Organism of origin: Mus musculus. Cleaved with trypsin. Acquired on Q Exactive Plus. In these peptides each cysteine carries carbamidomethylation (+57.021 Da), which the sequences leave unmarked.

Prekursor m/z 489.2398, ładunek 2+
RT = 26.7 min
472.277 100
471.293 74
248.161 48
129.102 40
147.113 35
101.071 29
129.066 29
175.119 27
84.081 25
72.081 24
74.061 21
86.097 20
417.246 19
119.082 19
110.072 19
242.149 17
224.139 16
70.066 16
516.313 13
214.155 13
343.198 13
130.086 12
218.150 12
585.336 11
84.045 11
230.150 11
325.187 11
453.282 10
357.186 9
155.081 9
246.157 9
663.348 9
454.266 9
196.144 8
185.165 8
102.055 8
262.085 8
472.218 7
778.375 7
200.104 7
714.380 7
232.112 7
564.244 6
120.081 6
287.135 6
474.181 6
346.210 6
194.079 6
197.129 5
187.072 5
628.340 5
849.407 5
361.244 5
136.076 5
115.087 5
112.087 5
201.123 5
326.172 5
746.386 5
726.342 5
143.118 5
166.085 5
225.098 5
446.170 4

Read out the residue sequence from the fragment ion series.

The 2+ precursor ion, m/z 489.2398, has neutral mass 976.465 Da.

The y ladder begins at 19.018 (water plus a proton) and is read from the C-terminus:
y1 147.113: +128.095 = K
y2 218.150: +71.037 = A
y3 346.210: +128.060 = Q
y4 417.246: +71.036 = A
y5 516.313: +99.067 = V
y6 663.348: +147.035 = M(+15.99)
y7 778.375: +115.027 = D
y8 849.407: +71.032 = A
From the final y ion to the full peptide (MH+): 128.07 = possibly Q, or A + G (order not shown)

For the b series, read from the N-terminus and start from a proton (1.007):
b? 129.066: +128.059 = possibly Q, or A + G (order not shown)
b? 200.104: +71.038 = A

That gives {128.059}ADM(+15.99)VAQAK; these steps do not settle the rest.

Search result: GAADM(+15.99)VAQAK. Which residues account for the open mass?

Gap 128.059 -> GA (128.059)
Its calculated mass is 976.465 Da, and the precursor gives 976.465.

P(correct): 99%
Fragment annotation: 72.081: imm(V); 84.045: imm(Q-17); 84.081: imm(K-17); 101.071: a2; 129.066: b2; 129.102: y1-18; 130.086: y1-17; 147.113: y1; 200.104: b3; 201.123: y2-17; 218.150: y2; 346.210: y3; 417.246: y4; 516.313: y5; 663.348: y6; 714.380: y7-64; 778.375: y7; 849.407: y8